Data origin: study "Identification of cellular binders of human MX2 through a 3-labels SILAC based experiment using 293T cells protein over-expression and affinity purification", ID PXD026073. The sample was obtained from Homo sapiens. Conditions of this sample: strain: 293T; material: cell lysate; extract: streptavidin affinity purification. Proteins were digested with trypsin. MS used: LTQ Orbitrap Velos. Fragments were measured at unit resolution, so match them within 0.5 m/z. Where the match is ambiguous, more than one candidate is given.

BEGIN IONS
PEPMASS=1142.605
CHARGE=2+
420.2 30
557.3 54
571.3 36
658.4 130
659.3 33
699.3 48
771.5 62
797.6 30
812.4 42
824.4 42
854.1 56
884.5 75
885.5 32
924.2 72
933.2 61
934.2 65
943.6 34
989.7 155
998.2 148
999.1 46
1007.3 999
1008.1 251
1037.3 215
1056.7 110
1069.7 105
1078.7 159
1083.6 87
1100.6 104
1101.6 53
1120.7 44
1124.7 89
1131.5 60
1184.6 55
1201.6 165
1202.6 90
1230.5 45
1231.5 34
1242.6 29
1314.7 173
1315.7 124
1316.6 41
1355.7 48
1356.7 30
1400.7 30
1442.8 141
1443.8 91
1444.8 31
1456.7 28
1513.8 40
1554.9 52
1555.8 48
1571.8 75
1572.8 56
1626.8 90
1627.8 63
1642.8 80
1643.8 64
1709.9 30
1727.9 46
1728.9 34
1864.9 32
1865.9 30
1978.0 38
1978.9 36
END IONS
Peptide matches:
#1 ATVPC[Carbamidomethyl]LAEKLTSELITHIC[Carbamidomethyl]K (99%)
Bond coverage: 15 of 19
Protein match: Interferon-induced GTP-binding protein Mx1 (MX1, P20591)
Location: 318-337
Species: Homo sapiens
Labelled peaks:
1007.3 y17 2+
1314.7 y11
1201.6 y10
989.7 b18 2+
998.2 y17-H2O 2+
1442.8 y12
658.4 y5
1315.7 y11 M+1
1056.7 y18 2+
1069.7 b19 2+
1100.6 y9
1443.8 y12 M+1
1626.8 b15
1202.6 y10 M+1
1083.6 b10
1642.8 y14
1571.8 y13
884.5 y7
1643.8 y14 M+1
1627.8 b15 M+1
771.5 y6
1572.8 y13 M+1
557.3 y4
1101.6 y9 M+1
1554.9 y13-NH3
1555.8 y13-NH3 M+1
1727.9 b16
824.4 b8-H2O
1513.8 b14
1978.0 b18
1978.9 b18 M+1
1728.9 b16 M+1
659.3 y5 M+1
1864.9 b17
885.5 y7 M+1
1400.7 b13
1709.9 b16-H2O
1865.9 b17 M+1
420.2 y3